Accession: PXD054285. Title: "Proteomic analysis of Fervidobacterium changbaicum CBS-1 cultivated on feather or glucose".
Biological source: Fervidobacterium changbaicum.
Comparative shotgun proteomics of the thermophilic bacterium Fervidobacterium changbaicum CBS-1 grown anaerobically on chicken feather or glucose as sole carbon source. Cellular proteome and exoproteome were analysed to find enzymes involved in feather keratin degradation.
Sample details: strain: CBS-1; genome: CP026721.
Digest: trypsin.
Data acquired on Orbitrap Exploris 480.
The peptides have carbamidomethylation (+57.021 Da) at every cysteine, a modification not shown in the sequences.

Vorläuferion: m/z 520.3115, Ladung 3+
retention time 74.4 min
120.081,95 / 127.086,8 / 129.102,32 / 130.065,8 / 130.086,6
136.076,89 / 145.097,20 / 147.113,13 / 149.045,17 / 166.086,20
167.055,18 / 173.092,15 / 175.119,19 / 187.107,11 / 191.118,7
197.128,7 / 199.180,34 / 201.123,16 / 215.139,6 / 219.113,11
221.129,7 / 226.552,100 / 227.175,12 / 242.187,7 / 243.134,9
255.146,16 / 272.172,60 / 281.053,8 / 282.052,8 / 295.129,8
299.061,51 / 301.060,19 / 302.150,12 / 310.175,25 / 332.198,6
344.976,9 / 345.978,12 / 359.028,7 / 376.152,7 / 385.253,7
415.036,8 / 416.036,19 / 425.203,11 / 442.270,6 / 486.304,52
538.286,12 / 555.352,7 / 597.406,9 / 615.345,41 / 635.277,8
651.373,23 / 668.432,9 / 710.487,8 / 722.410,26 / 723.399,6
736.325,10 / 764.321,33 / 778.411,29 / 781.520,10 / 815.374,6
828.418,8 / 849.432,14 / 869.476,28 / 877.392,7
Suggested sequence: ILKLEIAYETLPR
Confidence in the match: confident
PTMs: none
Formula: C73H123N17O20
Calculated mass: 1557.9130 Da
Matched intensity: 30%
Backbone bonds with an ion: 8 of 12
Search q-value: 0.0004
Protein match: PAS domain S-box protein (CBS1_03105, A0ABX5QUS3)
Protein positions: 316-328
Observed mass: 1557.913 Da
Order taken from the database: K3-I6
Ions assigned:
175.119  y1 +R
272.172  y2 +P
385.253  y3 +L
486.304  y4 +T
615.345  y5 +E
778.411  y6 +Y
227.175  b2 +IL
710.487  b6
781.520  b7 +A
255.146  y2-NH3
199.180  a2
136.076  imm(Y)